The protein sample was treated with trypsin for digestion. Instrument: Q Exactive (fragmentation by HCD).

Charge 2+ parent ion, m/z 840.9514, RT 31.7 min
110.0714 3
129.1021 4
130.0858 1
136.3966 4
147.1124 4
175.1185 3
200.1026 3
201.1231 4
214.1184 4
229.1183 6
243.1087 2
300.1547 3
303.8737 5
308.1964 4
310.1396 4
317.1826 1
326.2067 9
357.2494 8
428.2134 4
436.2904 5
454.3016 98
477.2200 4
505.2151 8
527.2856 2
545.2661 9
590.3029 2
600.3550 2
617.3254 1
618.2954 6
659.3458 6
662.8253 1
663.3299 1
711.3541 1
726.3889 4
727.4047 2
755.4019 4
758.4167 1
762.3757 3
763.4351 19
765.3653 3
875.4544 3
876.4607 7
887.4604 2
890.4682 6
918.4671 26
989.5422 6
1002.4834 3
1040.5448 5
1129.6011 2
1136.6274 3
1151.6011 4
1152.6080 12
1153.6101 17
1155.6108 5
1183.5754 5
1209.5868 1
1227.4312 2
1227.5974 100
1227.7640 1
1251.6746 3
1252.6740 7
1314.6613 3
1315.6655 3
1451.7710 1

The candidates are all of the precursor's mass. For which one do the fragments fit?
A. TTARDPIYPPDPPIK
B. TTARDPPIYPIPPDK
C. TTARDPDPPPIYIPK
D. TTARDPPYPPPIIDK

A = TTARDPIYPPDPPIK.

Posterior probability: 99%
What each peak is:
129.10: y1-H2O
130.09: y1-NH3
147.11: y1
308.20: internal PPI
310.14: internal PPD
357.25: y3
436.29: y4-H2O
454.30: y4
545.27: b5
617.33: y11-H2O^2
662.83: b12^2
663.33: b12^2 iso1
711.35: b13^2
727.40: a7
755.40: b7
763.44: y7
890.47: a8
918.47: b8
1136.63: y10
1209.59: b11-H2O
1227.60: b11
Likely co-fragmented peptide: VEAQVYILSKEEGGR, 2+, precursor 839.44. Ions: y1 175.12, b2 229.12, b3 300.15, b4 428.21, y7 762.38, y8 875.45, y10 1151.60